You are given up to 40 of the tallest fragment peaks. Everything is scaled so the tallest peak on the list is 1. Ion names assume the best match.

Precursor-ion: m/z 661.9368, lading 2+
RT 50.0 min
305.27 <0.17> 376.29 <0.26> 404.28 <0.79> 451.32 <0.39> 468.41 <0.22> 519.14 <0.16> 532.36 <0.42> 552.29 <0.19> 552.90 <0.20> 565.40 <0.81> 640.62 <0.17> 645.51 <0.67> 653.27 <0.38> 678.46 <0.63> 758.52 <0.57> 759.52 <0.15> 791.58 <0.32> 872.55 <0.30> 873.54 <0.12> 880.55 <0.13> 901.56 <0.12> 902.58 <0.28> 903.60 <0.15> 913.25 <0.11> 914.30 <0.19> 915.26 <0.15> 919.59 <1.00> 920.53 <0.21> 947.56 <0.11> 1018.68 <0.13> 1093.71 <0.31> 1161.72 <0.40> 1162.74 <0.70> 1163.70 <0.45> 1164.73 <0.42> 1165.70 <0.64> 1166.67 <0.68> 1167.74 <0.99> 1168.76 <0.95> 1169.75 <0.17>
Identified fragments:
b1: 376.29
y1: 451.32
b3: 532.36
b4: 645.51
p-H2O 2+: 653.27
y3: 678.46
y4: 791.58
b6: 872.55
y6: 947.56
Candidate: [+304.2071]-AGVLVQK[+304.2071]
ID confidence: strong
PTMs: a TMTpro tag on the N-terminus and a TMTpro tag on K7; Formula: C48[13C]14H109N11[15N]4O15; Monoisotopic mass: 1321.8579 Da; Precursor error: +0.9 ppm; Matched intensity: 23%; Backbone bonds with an ion: 4 of 6; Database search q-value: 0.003; Measured neutral mass: 1321.859 Da; Order not shown by the fragments: G2-V3, V5-Q6

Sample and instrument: Species sampled: Homo sapiens. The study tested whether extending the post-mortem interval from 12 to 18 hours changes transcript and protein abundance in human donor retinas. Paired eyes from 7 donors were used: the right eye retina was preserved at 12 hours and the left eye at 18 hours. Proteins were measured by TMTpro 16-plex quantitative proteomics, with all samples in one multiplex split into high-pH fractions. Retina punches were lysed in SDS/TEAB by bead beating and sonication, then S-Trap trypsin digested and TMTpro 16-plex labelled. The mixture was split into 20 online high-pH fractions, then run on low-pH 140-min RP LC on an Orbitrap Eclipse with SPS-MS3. Digest: trypsin. The instrument was Orbitrap Eclipse, and the fragmentation method was CID. MS2 resolution: low (0.5 m/z tolerance).